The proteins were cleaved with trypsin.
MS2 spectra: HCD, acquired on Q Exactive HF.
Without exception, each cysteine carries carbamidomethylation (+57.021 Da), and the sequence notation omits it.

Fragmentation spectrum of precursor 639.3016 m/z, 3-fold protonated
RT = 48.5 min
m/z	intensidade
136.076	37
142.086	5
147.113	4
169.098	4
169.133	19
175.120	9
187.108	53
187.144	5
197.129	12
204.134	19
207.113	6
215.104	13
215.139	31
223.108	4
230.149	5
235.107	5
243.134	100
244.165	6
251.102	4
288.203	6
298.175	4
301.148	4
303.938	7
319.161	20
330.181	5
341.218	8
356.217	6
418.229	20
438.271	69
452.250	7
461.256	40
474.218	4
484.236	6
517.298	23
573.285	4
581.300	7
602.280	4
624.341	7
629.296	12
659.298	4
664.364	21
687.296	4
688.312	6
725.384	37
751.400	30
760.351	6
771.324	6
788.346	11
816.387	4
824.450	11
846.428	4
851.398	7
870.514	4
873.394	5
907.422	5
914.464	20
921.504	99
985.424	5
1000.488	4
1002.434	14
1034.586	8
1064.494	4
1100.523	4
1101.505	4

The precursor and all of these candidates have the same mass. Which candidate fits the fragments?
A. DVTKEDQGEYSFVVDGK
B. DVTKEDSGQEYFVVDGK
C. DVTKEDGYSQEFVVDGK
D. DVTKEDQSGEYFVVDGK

DVTKEDQGEYSFVVDGK, choice A. Matched b and y ions by option: 15 for A, 10 for B, 10 for C and 12 for D.

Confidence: confident, 99%
Peak annotations:
a2 187.11
immonium Y 136.08
y7 751.40
y5 517.30
y6 664.36
y4 418.23
y3 319.16
y8 914.46
y2 204.13
b9 1002.43
b2 215.10
y15²⁺ 851.40
b6 688.31
b9-NH3 985.42
b8 873.39
b5 573.29
y3-H2O 301.15
y10 1100.52
int. TKED 474.22
y1 147.11
Probably mixed in: LEIPVTGEPPPK (2+, m/z 638.86): b2 243.13, y2 244.17, y3 341.22, b3 356.22, y4 438.27, y7 725.38, y8 824.45, y9 921.50, y10 1034.59